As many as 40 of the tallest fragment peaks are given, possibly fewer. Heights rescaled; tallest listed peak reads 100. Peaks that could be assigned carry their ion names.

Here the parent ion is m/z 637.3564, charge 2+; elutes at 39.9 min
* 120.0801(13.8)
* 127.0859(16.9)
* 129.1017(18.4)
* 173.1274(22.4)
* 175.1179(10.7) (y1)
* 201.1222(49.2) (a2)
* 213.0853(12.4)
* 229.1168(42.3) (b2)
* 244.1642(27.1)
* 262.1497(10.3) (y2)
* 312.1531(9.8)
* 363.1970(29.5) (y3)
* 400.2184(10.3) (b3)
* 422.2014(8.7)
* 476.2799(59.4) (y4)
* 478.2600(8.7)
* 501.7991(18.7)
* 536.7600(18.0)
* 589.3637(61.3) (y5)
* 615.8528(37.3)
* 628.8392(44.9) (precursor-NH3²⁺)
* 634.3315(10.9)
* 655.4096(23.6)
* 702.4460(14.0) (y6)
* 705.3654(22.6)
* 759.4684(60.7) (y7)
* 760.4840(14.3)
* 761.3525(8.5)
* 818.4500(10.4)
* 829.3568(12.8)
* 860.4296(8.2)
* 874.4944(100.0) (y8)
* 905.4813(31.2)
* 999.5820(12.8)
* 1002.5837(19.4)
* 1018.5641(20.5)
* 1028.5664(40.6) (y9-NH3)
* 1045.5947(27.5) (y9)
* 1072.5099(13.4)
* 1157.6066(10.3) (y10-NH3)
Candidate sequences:
1. VEK(carb)DGLILTSR 0.90
PTMs: carbamylation on K3 | Mass error: -4.3 ppm | Intensity explained: 58% | Cleavages seen: 9 of 10 | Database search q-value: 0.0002 | Protein: Parkinson disease protein 7 (PARK7, Q99497) | Taxon: Homo sapiens | Order not fixed by the main ion series: V1-E2

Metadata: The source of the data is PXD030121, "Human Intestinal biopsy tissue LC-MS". Sample origin: Homo sapiens. Sample details: material: colon biopsy tissue; clinical group: severe ulcerative colitis; treatment: none (no infliximab history). The protease here was trypsin. Run on Orbitrap Exploris 480, fragmented with HCD.